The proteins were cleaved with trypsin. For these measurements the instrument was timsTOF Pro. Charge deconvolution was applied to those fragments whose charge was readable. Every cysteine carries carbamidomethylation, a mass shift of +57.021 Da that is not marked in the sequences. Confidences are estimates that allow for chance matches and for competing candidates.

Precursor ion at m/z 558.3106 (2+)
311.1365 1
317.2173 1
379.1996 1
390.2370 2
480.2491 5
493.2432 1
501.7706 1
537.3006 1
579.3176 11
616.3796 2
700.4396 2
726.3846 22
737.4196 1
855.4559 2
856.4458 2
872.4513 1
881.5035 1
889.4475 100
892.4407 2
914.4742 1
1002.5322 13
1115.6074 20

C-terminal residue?
K = lysine.

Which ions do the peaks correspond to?
ion	m/z
YF internal	311.1365
y3+	379.1996
b3+	390.2370
y4+	480.2491
y8++	501.7706
b4+	537.3006
y5+	579.3176
y6+	726.3846
b6+	737.4196
y7+	889.4475
y8+	1002.5322

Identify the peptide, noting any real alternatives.
IIYFVTMTK [0.99]

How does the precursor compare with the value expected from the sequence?
Theoretical m/z 558.3121; mass error -2.7 ppm.

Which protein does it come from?
NADH-ubiquinone oxidoreductase chain 5 (Mtnd5, P03921), residues 426 to 434 (other genes whose proteins hold it: 4).

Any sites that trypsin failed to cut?
There are none.